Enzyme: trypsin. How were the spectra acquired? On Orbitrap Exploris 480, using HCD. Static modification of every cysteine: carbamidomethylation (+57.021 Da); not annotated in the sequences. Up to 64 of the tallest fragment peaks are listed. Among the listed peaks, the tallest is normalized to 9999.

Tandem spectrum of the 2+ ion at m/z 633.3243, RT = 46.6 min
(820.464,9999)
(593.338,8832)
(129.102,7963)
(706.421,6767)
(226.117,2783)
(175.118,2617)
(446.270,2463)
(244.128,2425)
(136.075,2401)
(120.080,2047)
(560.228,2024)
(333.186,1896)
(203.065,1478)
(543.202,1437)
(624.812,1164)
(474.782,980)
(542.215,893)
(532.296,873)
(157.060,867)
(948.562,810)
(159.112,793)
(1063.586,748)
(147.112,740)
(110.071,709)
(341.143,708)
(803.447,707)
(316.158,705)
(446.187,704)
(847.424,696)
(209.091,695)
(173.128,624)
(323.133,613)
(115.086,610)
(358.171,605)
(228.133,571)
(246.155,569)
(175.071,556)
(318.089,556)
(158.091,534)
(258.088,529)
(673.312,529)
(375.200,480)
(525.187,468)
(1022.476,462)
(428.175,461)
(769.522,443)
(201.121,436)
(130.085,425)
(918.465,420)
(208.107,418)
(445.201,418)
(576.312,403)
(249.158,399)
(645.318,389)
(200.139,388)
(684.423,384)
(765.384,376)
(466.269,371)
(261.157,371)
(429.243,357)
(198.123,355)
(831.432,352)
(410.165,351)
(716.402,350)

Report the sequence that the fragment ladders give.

Charge 2+ and m/z 633.3243 put the neutral mass of the precursor at 1264.634 Da.

The y series goes from the C-terminus, and its starting value is water plus a proton (19.018):
y1 175.118: +156.100 = R
y2 246.155: +71.037 = A
y3 333.186: +87.031 = S
y4 446.270: +113.084 = L/I
y5 593.338: +147.068 = F
y6 706.421: +113.083 = L/I
y7 820.464: +114.043 = N
y8 948.562: +128.098 = K
y9 1063.586: +115.024 = D
From the last y ion to the intact peptide (MH+): 202.06 = tentatively D + S, order unknown

Reading the b ions from the N-terminus, with a proton (1.007) as the start:
b2 203.065: +202.058 = tentatively A + M, or D + S, order unknown
b3 318.089: +115.024 = D
b4 446.187: +128.098 = K
b5 560.228: +114.041 = N
b6 673.312: +113.084 = L/I

Result: <202.058>DKNLFLSAR, incomplete where a mass is shown. I and L are not distinguished.

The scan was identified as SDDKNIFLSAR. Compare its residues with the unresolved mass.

SD weighs 202.059, for the gap of 202.058.
The whole peptide comes to 1264.641 Da, against 1264.634 measured.

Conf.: 0.99
Labelled peaks: 120.080 F immonium, 158.091 y1-NH3, 173.128 int. LS-CO, 175.071 a2, 175.118 y1, 200.139 int. NI-CO, 201.121 int. LS, 203.065 b2, 228.133 int. NI, 244.128 int. DK, 246.155 y2, 261.157 int. IF, 316.158 y3-NH3, 318.089 b3, 333.186 y3, 358.171 int. DKN, 375.200 int. NIF, 428.175 b4-H2O, 429.243 y4-NH3, 446.187 b4, 446.270 y4, 466.269 y8-NH3²⁺, 474.782 y8²⁺, 532.296 y9²⁺, 542.215 b5-H2O, 543.202 b5-NH3, 560.228 b5, 576.312 y5-NH3, 593.338 y5, 624.812 p-NH3²⁺, 645.318 a6, 673.312 b6, 706.421 y6, 820.464 y7, 948.562 y8, 1063.586 y9